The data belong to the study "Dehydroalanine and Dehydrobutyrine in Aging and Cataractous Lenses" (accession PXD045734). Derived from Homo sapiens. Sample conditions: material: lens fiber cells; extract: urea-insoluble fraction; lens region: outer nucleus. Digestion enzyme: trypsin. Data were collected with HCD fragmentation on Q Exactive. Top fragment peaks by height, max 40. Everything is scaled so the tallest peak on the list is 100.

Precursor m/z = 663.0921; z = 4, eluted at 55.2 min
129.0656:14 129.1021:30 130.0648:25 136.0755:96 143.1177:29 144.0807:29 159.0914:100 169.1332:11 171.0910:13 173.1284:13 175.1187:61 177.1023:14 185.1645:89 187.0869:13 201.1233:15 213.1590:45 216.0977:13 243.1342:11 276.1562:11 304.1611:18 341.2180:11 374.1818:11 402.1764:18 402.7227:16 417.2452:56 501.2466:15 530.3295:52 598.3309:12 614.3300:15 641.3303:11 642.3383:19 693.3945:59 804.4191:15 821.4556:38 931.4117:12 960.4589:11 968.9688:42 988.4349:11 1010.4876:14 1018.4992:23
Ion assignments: y1 175.1187, y2 304.1611, y3 417.2452, y4 530.3295, y5 693.3945, y6 821.4556, y10^2 641.3303, y16^2 968.9688, y17^2 1018.4992, b2 213.1590, b6 614.3300, y6-17 804.4191, y16-17^2 960.4589, a2 185.1645, GA internal 129.0656, LS-28 internal 173.1284, LS internal 201.1233, SGA internal 216.0977, LE internal 243.1342, SGAW internal 402.1764, imm. Y 136.0755, imm. W 159.0914
Best candidate: VLSGAWVGFEH[Carbamidomethyl]AGFQGQQYILER
Estimated probability: 25%
Other candidates: VLSGAWVGFE[Carbamidomethyl]HAGFQGQQYILER 10%
Localization is not certain.